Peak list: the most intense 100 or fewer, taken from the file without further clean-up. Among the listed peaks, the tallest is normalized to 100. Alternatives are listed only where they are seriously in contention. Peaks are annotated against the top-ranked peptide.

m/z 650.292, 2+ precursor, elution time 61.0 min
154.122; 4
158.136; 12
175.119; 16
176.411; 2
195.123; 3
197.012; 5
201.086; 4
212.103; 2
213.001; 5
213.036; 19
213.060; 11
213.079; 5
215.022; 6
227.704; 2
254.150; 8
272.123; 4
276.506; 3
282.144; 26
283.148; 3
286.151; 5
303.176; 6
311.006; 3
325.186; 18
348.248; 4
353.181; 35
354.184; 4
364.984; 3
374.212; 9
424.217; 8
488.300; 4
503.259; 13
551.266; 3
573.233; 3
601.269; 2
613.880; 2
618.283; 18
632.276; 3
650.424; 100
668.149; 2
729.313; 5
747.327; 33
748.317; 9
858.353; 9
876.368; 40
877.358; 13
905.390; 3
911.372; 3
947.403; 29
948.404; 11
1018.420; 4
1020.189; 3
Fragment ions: y1 (175.119), y2 (303.176), y3 (374.212), y4 (503.259), y5 (618.283), y6 (747.327), y7 (876.368), y8 (947.403), b3 (282.144), b4 (353.181), b5 (424.217), y2-NH3 (286.151), y6-H2O (729.313), y7-H2O (858.353), a3 (254.150), a4 (325.186), internal AE (201.086), internal AAE (272.123), b3 isotope (283.148), b4 isotope (354.184), y8 isotope (948.404)
Candidate: (pyro)-QGLAAEEDEAQR
How sure: confident, 99%
Close rivals: none close
PTMs: cyclisation to pyroglutamate on the N-terminus; Molecular formula: C52H82N16O23; Calculated monoisotopic mass: 1298.5739 Da; Protein match: Flagella associated protein 234 (FAP234, U3U3P6); Precursor neutral mass: 1298.569 Da

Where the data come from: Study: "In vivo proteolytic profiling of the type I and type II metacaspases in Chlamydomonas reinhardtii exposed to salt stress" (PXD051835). The sample was obtained from Chlamydomonas reinhardtii. The study maps in vivo protease substrates of the two metacaspases (type I and type II) of the green alga Chlamydomonas reinhardtii under standard conditions and salt stress. Wild type and each metacaspase mutant were differentially labelled at protein N-termini, mixed 1:1, and N-terminal peptides enriched, giving four mixed samples (two mutants by two conditions). Cell lysis, protein N-termini and lysines butyrylated with light (wild type) or heavy 13C4 (mutant) NHS-butyrate, 1:1 mixing, ArgC-like trypsin digestion, SCX N-terminal peptide enrichment, methionine oxidation; nanoLC C18, Q Exactive HF DDA top-8. Conditions of this sample: material: cells; extract: N-terminal peptides enriched by strong cation exchange; mix: wild type (light label) and metacaspase mutant (heavy label). For digestion, trypsin was used. Data were collected with HCD fragmentation on Q Exactive HF.